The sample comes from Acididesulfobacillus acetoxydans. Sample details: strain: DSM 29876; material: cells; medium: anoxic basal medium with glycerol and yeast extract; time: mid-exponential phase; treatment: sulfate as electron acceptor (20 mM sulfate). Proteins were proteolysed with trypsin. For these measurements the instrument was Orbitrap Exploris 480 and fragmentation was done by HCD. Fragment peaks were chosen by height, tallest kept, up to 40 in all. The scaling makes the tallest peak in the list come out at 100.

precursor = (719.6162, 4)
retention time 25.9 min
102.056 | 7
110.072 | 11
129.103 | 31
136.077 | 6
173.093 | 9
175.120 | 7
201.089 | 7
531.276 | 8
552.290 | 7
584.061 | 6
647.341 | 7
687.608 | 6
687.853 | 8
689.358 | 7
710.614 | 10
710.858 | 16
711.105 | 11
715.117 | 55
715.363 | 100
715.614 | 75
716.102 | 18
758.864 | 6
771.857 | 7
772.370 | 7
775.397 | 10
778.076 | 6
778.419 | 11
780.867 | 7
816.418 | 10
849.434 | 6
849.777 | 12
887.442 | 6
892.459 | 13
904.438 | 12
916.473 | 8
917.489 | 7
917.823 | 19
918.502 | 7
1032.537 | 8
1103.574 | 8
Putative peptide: EAEVDHQREELSHLVAKEQTELER
Confidence: fairly confident
Monoisotopic mass: 2874.4108 Da
Precursor error: +8.7 ppm
Share of listed intensity explained: 66%
Bonds covered: 11 of 23
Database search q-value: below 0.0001
Taxon: Acididesulfobacillus acetoxydans
Precursor neutral mass: 2874.436 Da
Order taken from the database: E1-A2, H6-H13, L14-V15, T20-E23
Interpreted peaks: y(1) at 175.120, y(5) at 647.341, y(6) at 775.397, y(7) at 904.438, y(8) at 1032.537, y(9) at 1103.574, y(9)++ at 552.290, y(19)+++ at 778.076, y(20)+++ at 816.418, y(21)+++ at 849.434, y(22)+++ at 892.459, b(2) at 201.089, b(13)++ at 780.867, b(13)-H2O++ at 771.857, a(1) at 102.056, a(2) at 173.093, precursor-H2O++++ at 715.117, precursor-NH3++++ at 715.363, Imm-H at 110.072, precursor-NH3++++ M+1 at 715.614, y(21)+++ M+1 at 849.777